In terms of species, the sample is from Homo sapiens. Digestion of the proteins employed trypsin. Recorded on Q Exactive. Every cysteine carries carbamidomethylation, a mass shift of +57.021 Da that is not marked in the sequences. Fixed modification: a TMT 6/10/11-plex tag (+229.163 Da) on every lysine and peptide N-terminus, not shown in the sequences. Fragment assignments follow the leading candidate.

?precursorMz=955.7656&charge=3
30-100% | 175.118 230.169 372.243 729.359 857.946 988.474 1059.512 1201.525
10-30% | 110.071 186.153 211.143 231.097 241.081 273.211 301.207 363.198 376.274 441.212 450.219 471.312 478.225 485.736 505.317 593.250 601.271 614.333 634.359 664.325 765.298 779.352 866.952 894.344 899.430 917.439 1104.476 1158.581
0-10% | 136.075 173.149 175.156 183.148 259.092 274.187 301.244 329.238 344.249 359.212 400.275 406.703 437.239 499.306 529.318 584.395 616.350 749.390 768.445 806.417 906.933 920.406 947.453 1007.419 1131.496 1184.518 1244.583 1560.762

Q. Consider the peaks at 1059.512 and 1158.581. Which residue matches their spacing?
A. gap=99.069; residue=valine (V); residue mass=99.068

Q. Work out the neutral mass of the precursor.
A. 2864.275 Da; that is (m/z − 1.00728) times 3.

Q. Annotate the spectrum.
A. y1 at 175.118, internal PL-CO at 183.148, internal PL at 211.143, whole tag at 230.169, internal TE at 231.097, internal EE-H2O at 241.081, internal EE at 259.092, y3 at 363.198, a2 at 400.275, internal PPLE at 437.239, a3 at 471.312, y4 at 478.225, b3 at 499.306, y5 at 593.250, y11++ at 601.271, b4 at 614.333, b5 at 729.359, y7 at 765.298, y8 at 894.344, b7-H2O at 899.430, b7 at 917.439, b8 at 988.474, y9 at 1007.419, b9 at 1059.512, y10 at 1104.476, b10 at 1158.581, y11 at 1201.525

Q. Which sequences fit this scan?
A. PTADDTSAAVTEEM[+15.9949]PPLEGDDDTSR
Match confidence: 99%

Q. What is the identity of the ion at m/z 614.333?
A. At m/z 614.333 the ion is b4, which denotes the first 4 residues (PTAD), charge 1+.

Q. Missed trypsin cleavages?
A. No missed cleavages.

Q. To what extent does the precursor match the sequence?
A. The theoretical m/z is 955.7642, which gives an error of +1.4 ppm.